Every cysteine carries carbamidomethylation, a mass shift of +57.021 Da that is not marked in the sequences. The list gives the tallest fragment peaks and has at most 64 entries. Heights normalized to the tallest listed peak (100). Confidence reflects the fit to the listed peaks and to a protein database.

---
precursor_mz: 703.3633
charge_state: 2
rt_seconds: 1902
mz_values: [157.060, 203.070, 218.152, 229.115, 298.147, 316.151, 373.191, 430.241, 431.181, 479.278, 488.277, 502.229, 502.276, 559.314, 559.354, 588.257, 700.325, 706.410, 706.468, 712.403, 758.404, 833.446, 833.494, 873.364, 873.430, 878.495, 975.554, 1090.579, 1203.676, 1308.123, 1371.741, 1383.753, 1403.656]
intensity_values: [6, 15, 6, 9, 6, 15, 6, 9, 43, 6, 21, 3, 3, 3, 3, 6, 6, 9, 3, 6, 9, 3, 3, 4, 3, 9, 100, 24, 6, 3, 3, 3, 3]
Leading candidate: SDLDPATFILDAK
How sure: 99%
Competing matches: none in contention
PTMs: none
Elemental formula: C63H100N14O22
Error: -1.1 ppm
Backbone bonds with an ion: 7 of 12
Neutral mass: 1404.712 Da
Fragment matches: y2 = 218.152, y5 = 559.354, y6 = 706.410, y8 = 878.495, y9 = 975.554, y9 2+ = 488.277, y10 = 1090.579, y11 = 1203.676, b2 = 203.070, b3 = 316.151, b4 = 431.181, b7 = 700.325, y9-H2O 2+ = 479.278

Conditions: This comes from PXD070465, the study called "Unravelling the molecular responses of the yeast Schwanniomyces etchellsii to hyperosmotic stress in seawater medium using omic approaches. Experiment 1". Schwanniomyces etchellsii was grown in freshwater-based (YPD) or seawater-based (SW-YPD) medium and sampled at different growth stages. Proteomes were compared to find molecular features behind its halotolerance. Digested with trypsin. What were the spectra measured on? TripleTOF 6600+.